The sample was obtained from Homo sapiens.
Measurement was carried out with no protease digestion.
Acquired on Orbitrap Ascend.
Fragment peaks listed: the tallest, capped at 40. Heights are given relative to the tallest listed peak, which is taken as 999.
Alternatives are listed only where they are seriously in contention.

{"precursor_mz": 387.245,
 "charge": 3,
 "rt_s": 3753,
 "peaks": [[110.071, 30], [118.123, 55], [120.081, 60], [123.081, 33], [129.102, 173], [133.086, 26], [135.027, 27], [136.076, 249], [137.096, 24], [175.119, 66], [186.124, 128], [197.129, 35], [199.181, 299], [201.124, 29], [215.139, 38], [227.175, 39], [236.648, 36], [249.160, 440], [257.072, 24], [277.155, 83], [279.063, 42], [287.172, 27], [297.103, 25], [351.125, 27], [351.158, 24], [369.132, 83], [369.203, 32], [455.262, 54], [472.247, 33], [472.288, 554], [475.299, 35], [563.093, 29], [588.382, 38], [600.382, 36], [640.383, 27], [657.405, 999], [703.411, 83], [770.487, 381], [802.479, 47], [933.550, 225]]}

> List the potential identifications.
IIYIGKPSLR [near certain, 99%]

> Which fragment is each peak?
136.076: Imm-Y
175.119: y1
186.124: internal GK
199.181: a2
201.124: internal SL
227.175: b2
236.648: y4++
249.160: internal IY-CO
277.155: internal IY
455.262: y4-NH3
472.288: y4
600.382: y5
640.383: y6-NH3
657.405: y6
770.487: y7
933.550: y8
Probably mixed in: EIIVDIATKR/3 at m/z 386.57, with y4 475.299, y5 588.382, y6 703.411, y7 802.479